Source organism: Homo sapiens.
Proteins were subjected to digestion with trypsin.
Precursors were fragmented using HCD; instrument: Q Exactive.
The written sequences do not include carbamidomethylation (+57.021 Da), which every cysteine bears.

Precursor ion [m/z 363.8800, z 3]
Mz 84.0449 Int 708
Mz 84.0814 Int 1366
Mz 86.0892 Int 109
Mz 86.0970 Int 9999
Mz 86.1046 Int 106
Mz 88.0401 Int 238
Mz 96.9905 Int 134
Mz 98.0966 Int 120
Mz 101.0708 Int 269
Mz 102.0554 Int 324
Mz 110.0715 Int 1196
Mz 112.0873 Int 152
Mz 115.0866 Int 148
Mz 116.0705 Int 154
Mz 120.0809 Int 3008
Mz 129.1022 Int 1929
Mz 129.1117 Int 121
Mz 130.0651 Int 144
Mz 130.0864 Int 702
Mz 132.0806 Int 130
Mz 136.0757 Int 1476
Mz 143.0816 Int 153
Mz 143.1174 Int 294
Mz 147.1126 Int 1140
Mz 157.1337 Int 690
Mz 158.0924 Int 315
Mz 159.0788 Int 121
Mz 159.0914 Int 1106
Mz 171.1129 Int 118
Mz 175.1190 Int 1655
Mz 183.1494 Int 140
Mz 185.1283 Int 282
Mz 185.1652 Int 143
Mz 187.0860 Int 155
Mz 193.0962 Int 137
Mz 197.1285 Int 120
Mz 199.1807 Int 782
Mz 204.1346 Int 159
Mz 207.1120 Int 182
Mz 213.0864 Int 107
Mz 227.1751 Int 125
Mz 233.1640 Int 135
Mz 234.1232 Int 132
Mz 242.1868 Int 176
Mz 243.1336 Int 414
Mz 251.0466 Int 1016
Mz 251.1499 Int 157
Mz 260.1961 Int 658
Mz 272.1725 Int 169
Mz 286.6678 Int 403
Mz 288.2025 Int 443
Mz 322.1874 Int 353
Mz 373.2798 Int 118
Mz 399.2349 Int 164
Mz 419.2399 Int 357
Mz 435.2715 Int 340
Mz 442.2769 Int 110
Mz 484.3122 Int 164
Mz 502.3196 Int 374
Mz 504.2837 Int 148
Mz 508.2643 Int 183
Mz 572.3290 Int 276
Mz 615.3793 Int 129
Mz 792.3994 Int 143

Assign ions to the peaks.
175.1190 [y1 +R], 288.2025 [y2 +L], 435.2715 [y3 +F], 572.3290 [y4 +H], 286.6678 [y4(2+)], 185.1283 [b2 +LA], 158.0924 [y1-NH3], 157.1337 [a2], 143.1174 [internal LG-CO], 171.1129 [internal LG], 86.0970 [L/I immonium], 110.0715 [H immonium], 112.0873 [R-NH3 immonium], 120.0809 [F immonium], 129.1117 [R immonium], 136.0757 [Y immonium]

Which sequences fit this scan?
LALGYHFLR
Match probability: 99%
Competing matches: none

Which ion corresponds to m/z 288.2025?
m/z 288.2025 is assigned as y2, that is, the last 2 residues (LR), charge 1+.

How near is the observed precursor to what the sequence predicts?
+4.6 ppm, based on a calculated m/z of 363.8783.

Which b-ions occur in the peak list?
b2.